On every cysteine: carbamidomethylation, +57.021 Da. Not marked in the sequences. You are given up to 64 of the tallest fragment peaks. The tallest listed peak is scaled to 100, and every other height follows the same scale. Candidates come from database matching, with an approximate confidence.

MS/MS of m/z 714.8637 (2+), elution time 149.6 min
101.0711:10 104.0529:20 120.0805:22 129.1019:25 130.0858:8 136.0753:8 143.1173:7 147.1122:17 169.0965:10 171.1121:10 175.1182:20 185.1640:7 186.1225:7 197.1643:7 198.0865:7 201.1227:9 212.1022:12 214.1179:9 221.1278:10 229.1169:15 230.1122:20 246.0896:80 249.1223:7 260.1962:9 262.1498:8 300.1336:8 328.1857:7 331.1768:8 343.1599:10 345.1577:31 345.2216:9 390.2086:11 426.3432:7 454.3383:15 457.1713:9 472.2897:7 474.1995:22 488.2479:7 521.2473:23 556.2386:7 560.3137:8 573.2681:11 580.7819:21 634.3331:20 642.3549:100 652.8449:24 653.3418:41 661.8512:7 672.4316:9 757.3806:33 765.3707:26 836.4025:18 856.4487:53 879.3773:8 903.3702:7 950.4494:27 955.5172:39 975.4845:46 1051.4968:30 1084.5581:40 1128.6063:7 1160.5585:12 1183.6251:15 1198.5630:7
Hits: {"MNVEVVDPAEGIR": 0.90}
Modified residues: none; Monoisotopic mass: 1427.7079 Da; Bond coverage: 8 of 12; Precursor neutral mass: 1427.713 Da; Residues the ladder does not order: M1-N2, P8-E10, G11-I12
Peaks accounted for: {"imm. M": 104.0529, "GI-CO internal": 143.1173, "PA internal": 169.0965, "GI internal": 171.1121, "y1": 175.1182, "NV-CO internal": 186.1225, "VE-CO internal": 201.1227, "NV internal": 214.1179, "VE internal": 229.1169, "b2": 246.0896, "VEV internal": 328.1857, "NVE internal": 343.1599, "b3": 345.1577, "y3": 345.2216, "b4-NH3": 457.1713, "b4": 474.1995, "b5-NH3": 556.2386, "b5": 573.2681, "y6": 642.3549, "y7": 757.3806, "y8": 856.4487, "y9": 955.5172, "y10": 1084.5581, "y11": 1183.6251}
Probably mixed in: GATFTNAMLMQSR (2+), giving b3 230.1122, y2 262.1498, y3 390.2086, y4 521.2473, y5 634.3331, y6 765.3707, y7 836.4025, y8 950.4494, y9 1051.4968, y10 1198.5630

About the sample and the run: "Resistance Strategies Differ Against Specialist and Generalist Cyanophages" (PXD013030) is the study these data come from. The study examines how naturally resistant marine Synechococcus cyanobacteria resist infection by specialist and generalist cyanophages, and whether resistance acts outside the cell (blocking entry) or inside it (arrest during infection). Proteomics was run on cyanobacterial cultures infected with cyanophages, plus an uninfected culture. The digestion used trypsin. The mass spectrometer used was Q Exactive, with HCD as the fragmentation method.